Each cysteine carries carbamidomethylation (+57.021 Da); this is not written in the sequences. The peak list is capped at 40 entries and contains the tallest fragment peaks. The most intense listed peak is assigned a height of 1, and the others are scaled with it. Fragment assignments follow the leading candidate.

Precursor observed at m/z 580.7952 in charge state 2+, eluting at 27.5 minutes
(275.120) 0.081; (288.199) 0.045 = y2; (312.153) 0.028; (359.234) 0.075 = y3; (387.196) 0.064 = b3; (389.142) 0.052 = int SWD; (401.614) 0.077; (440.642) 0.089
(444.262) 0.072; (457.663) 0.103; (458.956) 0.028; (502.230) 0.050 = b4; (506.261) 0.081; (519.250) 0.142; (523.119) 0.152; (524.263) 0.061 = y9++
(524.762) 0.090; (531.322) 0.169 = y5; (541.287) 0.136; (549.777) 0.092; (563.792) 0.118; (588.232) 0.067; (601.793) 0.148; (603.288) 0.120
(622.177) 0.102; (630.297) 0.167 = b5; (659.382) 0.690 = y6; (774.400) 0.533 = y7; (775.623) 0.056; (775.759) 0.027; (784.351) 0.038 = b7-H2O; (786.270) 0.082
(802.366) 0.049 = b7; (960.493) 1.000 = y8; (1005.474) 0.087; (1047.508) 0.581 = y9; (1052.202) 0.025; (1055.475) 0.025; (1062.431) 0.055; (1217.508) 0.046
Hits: {"ISWDQATALR": "90%"}
Modified residues: none
Theoretical neutral mass: 1159.5986 Da
Precursor error: -19.6 ppm
Intensity explained: 63%
Cleavages seen: 7 of 9
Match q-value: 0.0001
Peptide ends: one end was not made by the enzyme

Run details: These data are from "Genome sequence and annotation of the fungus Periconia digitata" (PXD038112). Sample species: Periconia digitata. Recorded for this sample: strain: Y3 (CNCM I-4278); material: mycelium. Digestion of the proteins employed trypsin. Data were collected on timsTOF Pro.